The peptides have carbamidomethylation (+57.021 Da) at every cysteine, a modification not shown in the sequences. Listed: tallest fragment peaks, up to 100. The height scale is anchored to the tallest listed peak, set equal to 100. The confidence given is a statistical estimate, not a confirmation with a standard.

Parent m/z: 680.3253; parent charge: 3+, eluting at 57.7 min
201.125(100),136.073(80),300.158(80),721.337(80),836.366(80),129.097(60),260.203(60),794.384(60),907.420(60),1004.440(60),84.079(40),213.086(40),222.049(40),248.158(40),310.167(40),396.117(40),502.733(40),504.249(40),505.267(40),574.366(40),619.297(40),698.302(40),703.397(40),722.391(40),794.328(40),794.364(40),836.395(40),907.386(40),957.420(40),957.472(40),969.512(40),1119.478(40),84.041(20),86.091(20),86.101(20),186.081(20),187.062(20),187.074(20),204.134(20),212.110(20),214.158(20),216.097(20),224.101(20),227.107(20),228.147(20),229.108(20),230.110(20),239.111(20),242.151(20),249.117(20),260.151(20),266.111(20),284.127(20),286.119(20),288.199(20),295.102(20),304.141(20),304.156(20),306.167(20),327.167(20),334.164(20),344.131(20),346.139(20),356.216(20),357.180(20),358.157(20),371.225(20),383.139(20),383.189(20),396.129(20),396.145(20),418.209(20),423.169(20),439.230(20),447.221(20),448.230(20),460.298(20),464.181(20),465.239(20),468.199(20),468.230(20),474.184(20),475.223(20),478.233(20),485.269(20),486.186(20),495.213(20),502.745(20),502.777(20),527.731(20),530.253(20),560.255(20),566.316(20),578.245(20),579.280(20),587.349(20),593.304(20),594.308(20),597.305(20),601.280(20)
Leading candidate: DIAMTFAGIDPADSEEQTK - good
Modified residues: none
Monoisotopic mass: 2037.9201 Da
Error: +16.6 ppm
Backbone bonds with an ion: 8 of 18
Species: Helicobacter pylori
Order not fixed by the main ion series: D1-A3, M4-I9, S14-E15, E16-Q17, T18-K19
Matched peaks: 248.158 (y2), 505.267 (y4), 721.337 (y6), 836.366 (y7), 907.386 (y8), 1004.440 (y9), 502.733 (y9^2+), 1119.478 (y10), 300.158 (b3), 201.125 (a2), 242.151 (int AGI), 284.127 (int DPA), 357.180 (int AGID), 474.184 (int SEEQ)

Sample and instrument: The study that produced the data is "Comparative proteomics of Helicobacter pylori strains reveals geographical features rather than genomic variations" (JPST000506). Sample details: organism: Helicobacter pylori. The peptides come from proteins digested with trypsin.